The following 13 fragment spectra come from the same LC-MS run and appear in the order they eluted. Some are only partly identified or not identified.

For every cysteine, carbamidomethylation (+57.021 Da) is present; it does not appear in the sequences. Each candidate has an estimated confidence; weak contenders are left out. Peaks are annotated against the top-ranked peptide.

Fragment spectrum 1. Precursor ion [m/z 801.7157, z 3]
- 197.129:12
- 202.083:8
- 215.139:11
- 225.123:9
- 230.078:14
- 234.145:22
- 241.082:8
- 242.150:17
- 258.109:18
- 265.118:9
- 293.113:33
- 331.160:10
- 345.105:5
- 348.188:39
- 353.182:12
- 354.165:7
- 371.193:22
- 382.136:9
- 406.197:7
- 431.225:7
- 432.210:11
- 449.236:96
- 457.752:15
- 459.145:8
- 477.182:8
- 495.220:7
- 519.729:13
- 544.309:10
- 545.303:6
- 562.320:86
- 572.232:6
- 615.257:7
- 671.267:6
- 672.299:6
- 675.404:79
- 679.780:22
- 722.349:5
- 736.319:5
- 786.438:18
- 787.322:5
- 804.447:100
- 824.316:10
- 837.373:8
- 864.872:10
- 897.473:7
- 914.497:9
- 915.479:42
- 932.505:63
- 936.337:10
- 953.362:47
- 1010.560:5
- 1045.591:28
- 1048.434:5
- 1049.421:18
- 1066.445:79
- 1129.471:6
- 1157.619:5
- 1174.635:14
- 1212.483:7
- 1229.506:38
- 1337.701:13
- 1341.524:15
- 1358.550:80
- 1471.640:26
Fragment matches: 234.145 (y2 +SK), 348.188 (y3 +N), 449.236 (y4 +T), 225.123 (y4²⁺), 562.320 (y5 +L), 675.404 (y6 +I), 804.447 (y7 +E), 932.505 (y8 +Q), 1045.591 (y9 +L), 1174.635 (y10 +E), 1337.701 (y11 +Y), 230.078 (b2 +ND), 345.105 (b3 +D), 459.145 (b4 +N), 572.232 (b5 +I), 824.316 (b7 +DH), 953.362 (b8 +E), 477.182 (b8²⁺), 1066.445 (b9 +I), 1229.506 (b10 +Y), 615.257 (b10²⁺), 1358.550 (b11 +E), 679.780 (b11²⁺), 1471.640 (b12 +L), 736.319 (b12²⁺), 864.872 (b14²⁺ +QE), 331.160 (y3-NH3), 431.225 (y4-H2O), 432.210 (y4-NH3), 544.309 (y5-H2O), 786.438 (y7-H2O), 914.497 (y8-H2O), 915.479 (y8-NH3), 457.752 (y8-H2O²⁺), 936.337 (b8-NH3), 1048.434 (b9-H2O), 1049.421 (b9-NH3), 1212.483 (b10-NH3), 1341.524 (b11-NH3), 671.267 (b11-NH3²⁺), 202.083 (a2), 197.129 (internal LT-H2O), 215.139 (internal LT), 242.150 (internal LQ), 258.109 (internal QE), 265.118 (internal YE-CO), 293.113 (internal YE), 353.182 (internal ELQ-H2O), 371.193 (internal ELQ), 382.136 (internal DHE), 406.197 (internal EIY), 495.220 (internal IDHE)
Best hit: NDDNIDHEIYELQEILTNSK
Reliability: very strong, 99%
Other contenders: n/a
Calculated mass: 2402.1238 Da
Intensity explained: 94%
Neutral mass: 2402.125 Da

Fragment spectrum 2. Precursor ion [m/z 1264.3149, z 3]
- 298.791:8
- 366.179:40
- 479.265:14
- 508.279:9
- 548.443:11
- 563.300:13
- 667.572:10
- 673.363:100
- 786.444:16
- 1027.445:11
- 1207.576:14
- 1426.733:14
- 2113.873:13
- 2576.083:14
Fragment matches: 563.300 (y5), 1207.576 (y11), 366.179 (b3 +IHD), 479.265 (b4 +L)
Best hit: IHDLGVQEFVIINDLALGHDASIIHSFSADSESLK
Reliability: weak, 60%
Other contenders: n/a
Neutral mass: 3789.923 Da

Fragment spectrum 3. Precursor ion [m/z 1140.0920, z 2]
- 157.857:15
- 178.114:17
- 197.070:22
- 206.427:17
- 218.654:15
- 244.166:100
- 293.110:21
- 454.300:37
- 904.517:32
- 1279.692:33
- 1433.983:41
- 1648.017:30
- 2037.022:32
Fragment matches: 244.166 (y2 +PK), 454.300 (y4 +PL), 904.517 (y8), 1279.692 (y11 +DFI)
Best hit: LGFYENYLDFIHAELPLPK
Reliability: weak, 60%
Other contenders: n/a
Neutral mass: 2278.169 Da

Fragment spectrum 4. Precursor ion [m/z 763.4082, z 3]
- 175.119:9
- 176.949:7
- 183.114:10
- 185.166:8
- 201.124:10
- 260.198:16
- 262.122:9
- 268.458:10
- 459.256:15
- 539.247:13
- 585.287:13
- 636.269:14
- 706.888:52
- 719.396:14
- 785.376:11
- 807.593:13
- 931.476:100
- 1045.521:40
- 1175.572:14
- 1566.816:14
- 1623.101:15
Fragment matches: 260.198 (y2 +IK), 719.396 (y7), 931.476 (y9 +PD), 1045.521 (y10 +N), 585.287 (b6), 183.114 (internal VT-H2O), 201.124 (internal VT)
Best hit: GIEGEVLVSFVINPDGSVTDIK
Reliability: weak, 60%
Other contenders: n/a
Neutral mass: 2287.203 Da

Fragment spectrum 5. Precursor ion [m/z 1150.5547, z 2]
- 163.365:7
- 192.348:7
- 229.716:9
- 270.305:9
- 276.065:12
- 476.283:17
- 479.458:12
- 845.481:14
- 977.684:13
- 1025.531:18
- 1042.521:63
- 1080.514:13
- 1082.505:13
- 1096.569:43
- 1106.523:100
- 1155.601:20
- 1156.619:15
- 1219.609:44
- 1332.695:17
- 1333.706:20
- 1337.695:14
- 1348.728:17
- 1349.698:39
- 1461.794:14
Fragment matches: 1106.523 (y10), 1219.609 (y11 +L), 1332.695 (y12 +L), 1042.521 (y10-CH4SO), 1155.601 (y11-CH4SO), 1333.706 (y12+i)
Best hit: VLCDFDAFLLPETLM(+15.99)SGMPK
Reliability: weak, 40%
Other contenders: VLCDFDAFLLPETLMSGM(+15.99)PK (very weak, 20%)
The site of the modification is ambiguous.
Neutral mass: 2299.095 Da

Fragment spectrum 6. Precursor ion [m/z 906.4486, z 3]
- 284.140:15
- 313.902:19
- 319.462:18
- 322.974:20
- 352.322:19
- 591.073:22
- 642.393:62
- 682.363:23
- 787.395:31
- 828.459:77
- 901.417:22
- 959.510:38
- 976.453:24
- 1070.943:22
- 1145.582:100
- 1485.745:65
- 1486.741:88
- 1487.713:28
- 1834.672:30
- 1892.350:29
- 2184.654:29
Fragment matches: 642.393 (y5), 828.459 (y7 +GE), 959.510 (y8 +M), 1145.582 (y9 +W), 1485.745 (y12 +PGW), 284.140 (internal PW), 1486.741 (y12+i)
Best hit: IVSADATIWQM(+15.99)PGWWMGEPWIVK
Reliability: weak, 60%
Other contenders: n/a
Neutral mass: 2716.324 Da

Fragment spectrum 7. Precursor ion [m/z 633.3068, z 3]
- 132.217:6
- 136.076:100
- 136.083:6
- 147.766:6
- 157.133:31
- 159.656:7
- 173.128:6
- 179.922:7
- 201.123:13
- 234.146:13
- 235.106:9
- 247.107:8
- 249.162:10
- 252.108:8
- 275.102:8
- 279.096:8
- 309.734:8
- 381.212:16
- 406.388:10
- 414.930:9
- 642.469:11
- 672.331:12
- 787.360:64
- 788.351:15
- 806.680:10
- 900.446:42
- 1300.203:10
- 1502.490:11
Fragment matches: 234.146 (y2 +SK), 381.212 (y3 +F), 672.331 (y5 +YQ), 787.360 (y6 +D), 900.446 (y7 +L), 157.133 (a2), 235.106 (internal FS), 279.096 (internal DY), 136.076 (immonium Y)
Best hit: ALEYGIGMYLDYQFSK
Reliability: strong, 90%
Other contenders: n/a
Calculated mass: 1896.8968 Da
Intensity explained: 64%
Neutral mass: 1896.899 Da

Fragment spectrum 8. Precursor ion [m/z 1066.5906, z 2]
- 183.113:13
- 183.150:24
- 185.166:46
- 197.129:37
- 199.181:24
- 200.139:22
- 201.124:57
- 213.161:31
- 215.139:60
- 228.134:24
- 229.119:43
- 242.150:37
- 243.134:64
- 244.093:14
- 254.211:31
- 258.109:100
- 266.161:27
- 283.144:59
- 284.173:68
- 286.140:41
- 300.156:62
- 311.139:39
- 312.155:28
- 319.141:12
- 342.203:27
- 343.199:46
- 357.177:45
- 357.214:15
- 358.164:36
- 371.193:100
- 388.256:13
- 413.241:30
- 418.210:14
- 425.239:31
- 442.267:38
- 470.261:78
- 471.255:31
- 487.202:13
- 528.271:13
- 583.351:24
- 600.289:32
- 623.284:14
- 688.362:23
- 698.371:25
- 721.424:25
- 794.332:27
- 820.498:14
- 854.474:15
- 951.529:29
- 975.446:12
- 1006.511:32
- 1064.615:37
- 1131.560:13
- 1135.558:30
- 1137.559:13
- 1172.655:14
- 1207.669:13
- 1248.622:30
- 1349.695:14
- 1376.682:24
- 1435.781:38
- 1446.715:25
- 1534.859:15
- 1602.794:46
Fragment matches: 388.256 (y4), 721.424 (y7 +SFV), 820.498 (y8 +V), 951.529 (y9 +M), 1064.615 (y10 +L), 1435.781 (y13 +EEL), 1534.859 (y14 +V), 242.150 (b3 +ALG), 371.193 (b4 +E), 200.139 (y2-H2O), 201.124 (y2-NH3), 343.199 (a4)
Best hit: ALGENLVEELLMVSFVGIAK
Reliability: weak, 45%
Other contenders: ALGENLVEELLMVSFVGLAK (weak, 45%)
Mass alone cannot separate the I and L versions.
Neutral mass: 2131.167 Da

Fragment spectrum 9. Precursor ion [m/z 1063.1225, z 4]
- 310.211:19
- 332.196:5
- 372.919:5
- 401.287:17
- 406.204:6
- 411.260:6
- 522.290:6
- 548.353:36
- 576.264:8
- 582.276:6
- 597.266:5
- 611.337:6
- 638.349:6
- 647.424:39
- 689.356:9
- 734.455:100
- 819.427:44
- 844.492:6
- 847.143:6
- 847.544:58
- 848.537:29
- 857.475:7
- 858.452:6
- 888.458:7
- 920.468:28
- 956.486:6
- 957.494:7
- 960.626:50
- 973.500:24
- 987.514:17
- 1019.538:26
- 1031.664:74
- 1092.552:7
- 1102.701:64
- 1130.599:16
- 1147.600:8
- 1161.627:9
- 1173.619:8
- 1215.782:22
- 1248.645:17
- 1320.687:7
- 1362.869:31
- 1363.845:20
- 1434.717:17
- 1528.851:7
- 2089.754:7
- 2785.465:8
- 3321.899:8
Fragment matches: 401.287 (y3 +LLR), 548.353 (y4 +F), 647.424 (y5 +V), 734.455 (y6 +S), 847.544 (y7 +L), 960.626 (y8 +L), 1031.664 (y9 +A), 1102.701 (y10 +A), 1215.782 (y11 +L), 411.260 (b4), 1173.619 (b11), 310.211 (internal VPI), 332.196 (internal FLA), 611.337 (internal PIVTEA)
Best hit: TVPIVTEATNFPVVFKFPLILTTGTSIFLAALLSVFLLR
Reliability: weak, 45%
Other contenders: TVPIVTEATNFPVVFKFPLILTTGTSIFLAAILSVFLLR (weak, 45%)
Mass alone cannot separate the I and L versions.
Neutral mass: 4248.461 Da

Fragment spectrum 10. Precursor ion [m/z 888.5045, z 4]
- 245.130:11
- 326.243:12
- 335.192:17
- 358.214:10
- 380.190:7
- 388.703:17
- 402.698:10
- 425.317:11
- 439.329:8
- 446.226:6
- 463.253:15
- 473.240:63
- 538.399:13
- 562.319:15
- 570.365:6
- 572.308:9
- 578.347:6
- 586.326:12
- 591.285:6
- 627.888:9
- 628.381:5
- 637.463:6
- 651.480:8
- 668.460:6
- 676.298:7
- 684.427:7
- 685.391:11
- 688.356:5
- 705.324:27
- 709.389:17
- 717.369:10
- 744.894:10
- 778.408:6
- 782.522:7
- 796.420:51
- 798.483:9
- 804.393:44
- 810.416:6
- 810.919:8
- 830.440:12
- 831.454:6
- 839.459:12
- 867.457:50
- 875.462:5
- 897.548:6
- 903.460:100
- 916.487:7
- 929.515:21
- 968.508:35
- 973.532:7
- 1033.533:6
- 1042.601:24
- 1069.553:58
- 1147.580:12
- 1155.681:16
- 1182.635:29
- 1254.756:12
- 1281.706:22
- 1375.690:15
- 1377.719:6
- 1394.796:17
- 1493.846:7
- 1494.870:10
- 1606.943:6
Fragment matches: 335.192 (y3 +TSK), 463.253 (y4 +Q), 562.319 (y5 +V), 709.389 (y6 +F), 796.420 (y7 +S), 867.457 (y8 +A), 968.508 (y9 +T), 1069.553 (y10 +T), 1182.635 (y11 +L), 1281.706 (y12 +V), 1394.796 (y13 +I), 1493.846 (y14 +V), 1606.943 (y15 +L), 591.285 (b5), 705.324 (b6 +N), 804.393 (b7 +V), 402.698 (b7²⁺), 903.460 (b8 +V), 1147.580 (b10 +PF), 1375.690 (b12 +ID), 688.356 (b12²⁺), 744.894 (b13²⁺ +I), 810.416 (b14²⁺ +M), 916.487 (b16²⁺ +LV), 446.226 (y4-NH3), 778.408 (y7-H2O), 839.459 (b8-CH4SO), 875.462 (a8), 245.130 (internal PF), 326.243 (internal LVL), 358.214 (internal PFI), 439.329 (internal LVLL), 473.240 (internal PFID), 586.326 (internal PFIDI), 717.369 (internal PFIDIM), 810.919 (b14²⁺+i)
Best hit: KVESM(+15.99)NVVPFIDIMLVLLVIVLTTASFVQTSK
Reliability: very strong, 99%
Other contenders: n/a
Calculated mass: 3549.9806 Da
Intensity explained: 74%
Taxon: Helicobacter pylori
Neutral mass: 3549.989 Da

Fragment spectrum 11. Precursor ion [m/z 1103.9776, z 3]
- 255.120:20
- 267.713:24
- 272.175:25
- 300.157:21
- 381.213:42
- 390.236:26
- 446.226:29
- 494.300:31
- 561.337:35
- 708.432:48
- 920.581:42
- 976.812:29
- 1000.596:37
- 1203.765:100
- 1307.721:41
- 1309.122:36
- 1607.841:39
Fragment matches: 381.213 (y3 +YAK), 494.300 (y4 +I), 708.432 (y6 +TL), 920.581 (y8 +VL), 1203.765 (y11 +ALV), 1607.841 (b13), 390.236 (internal LIY)
Best hit: VFDENTTKLFLWILTATIALVVLTLIYAK
Reliability: weak, 60%
Other contenders: n/a
Neutral mass: 3308.911 Da

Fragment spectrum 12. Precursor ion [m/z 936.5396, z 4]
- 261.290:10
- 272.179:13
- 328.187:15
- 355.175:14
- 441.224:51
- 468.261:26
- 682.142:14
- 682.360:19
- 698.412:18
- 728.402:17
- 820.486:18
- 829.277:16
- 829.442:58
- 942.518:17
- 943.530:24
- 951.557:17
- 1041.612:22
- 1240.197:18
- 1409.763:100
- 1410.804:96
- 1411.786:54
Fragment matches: 441.224 (y3 +HWV), 682.360 (y5 +IQ), 829.442 (y6 +F), 942.518 (y7 +L), 1409.763 (y11), 355.175 (internal PAW), 468.261 (internal PWLA)
Best hit: IPLGKFTPWLAIIEGILTAWIPAWLLFIQHWV
Reliability: weak, 60%
Other contenders: n/a
Neutral mass: 3742.129 Da

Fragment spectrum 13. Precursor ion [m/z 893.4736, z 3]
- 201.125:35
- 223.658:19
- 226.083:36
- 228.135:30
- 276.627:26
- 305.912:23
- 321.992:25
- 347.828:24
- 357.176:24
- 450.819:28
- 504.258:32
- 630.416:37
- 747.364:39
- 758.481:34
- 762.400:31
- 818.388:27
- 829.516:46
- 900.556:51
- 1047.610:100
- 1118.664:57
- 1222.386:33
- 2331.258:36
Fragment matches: 630.416 (y6), 758.481 (y7 +Q), 829.516 (y8 +A), 900.556 (y9 +A), 1047.610 (y10 +F), 1118.664 (y11 +A), 201.125 (internal SI), 228.135 (internal NL), 357.176 (internal ELN)
Best hit: MNLNNINLFELNEAFAAQSIAVLK via the M+1 peak
Reliability: weak, 60%
Other contenders: MNLNDINLFELNEAFAAQSLAVLK (very weak, 10%); MNLNDINLFELNEAFAAQSIAVLK (very weak, 10%)
Neutral mass: 2677.399 Da (M+1 peak)

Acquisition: Recorded for this sample: organism: Helicobacter pylori. The proteins underwent trypsin digestion.